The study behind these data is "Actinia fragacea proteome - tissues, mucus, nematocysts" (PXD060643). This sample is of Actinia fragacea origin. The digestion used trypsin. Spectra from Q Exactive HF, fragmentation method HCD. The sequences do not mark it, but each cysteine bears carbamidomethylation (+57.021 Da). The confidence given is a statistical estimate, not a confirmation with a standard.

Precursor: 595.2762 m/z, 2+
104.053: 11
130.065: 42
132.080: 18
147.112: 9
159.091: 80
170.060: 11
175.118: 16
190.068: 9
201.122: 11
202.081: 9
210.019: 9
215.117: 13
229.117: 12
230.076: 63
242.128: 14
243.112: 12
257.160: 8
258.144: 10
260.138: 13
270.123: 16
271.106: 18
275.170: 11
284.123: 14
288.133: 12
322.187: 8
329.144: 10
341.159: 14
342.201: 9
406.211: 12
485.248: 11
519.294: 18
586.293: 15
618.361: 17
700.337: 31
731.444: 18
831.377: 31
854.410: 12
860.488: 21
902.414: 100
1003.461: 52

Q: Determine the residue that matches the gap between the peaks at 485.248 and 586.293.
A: A difference of 101.045 is observed; it matches threonine (T), residue mass 101.048.

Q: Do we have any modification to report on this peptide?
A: No, none to report.

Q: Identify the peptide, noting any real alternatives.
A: WTAMNTYFR
Estimated confidence: 99%

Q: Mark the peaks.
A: 104.05 is imm M | 159.09 is imm W | 175.12 is y1 | 260.14 is a2 | 270.12 is b2-18 | 288.13 is b2 | 322.19 is y2 | 341.16 is b3-18 | 485.25 is y3 | 586.29 is y4 | 700.34 is y5 | 831.38 is y6 | 902.41 is y7 | 1003.46 is y8

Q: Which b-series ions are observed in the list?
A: b2.

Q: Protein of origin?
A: Cytolysin tenebrosin-B (P30834, Actinia tenebrosa), residues 80 to 88; the same sequence is also encoded elsewhere (other genes: 3).

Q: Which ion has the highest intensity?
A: Ion: y7. m/z: 902.414. Corresponds to the last 7 residues (AMNTYFR), charge 1+.